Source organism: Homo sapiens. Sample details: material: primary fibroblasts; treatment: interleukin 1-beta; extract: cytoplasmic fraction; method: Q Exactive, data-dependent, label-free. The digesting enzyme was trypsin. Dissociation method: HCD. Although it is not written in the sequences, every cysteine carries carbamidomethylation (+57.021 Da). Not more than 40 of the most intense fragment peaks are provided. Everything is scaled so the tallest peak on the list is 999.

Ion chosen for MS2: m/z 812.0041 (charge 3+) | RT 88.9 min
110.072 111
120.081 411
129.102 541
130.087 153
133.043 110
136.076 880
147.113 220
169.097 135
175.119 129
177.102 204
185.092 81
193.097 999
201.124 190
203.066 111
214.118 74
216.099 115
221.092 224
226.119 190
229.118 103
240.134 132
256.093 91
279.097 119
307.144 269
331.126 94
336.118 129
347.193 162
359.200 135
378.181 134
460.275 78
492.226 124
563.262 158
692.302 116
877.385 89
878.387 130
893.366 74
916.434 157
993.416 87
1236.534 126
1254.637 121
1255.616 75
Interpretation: GYDSAGVGFDGGN[Deamidated]DKDWEANACK, probability 60%; GYDSAGVGFDGGNDKDWEANACK isolated at M+1, probability 40%
The 1 Da shift has two readings: isotope or deamidation.
Source protein: Glutamine--fructose-6-phosphate aminotransferase [isomerizing] 1 (GFPT1, Q06210); Precursor neutral mass: 2432.990 Da
Labelled peaks under the best match: y1 = 147.113, y2 = 307.144, y3 = 378.181, y4 = 492.226, y5 = 563.262, y6 = 692.302, y7 = 878.387, y8 = 993.416, y10 = 1236.534, b2 = 221.092, b3 = 336.118, y1-H2O = 129.102, y1-NH3 = 130.087, a2 = 193.097, internal DS = 203.066, internal GVG = 214.118, internal SAG = 216.099, internal YD = 279.097, internal DSAG = 331.126, F immonium = 120.081, C(cam) immonium = 133.043, Y immonium = 136.076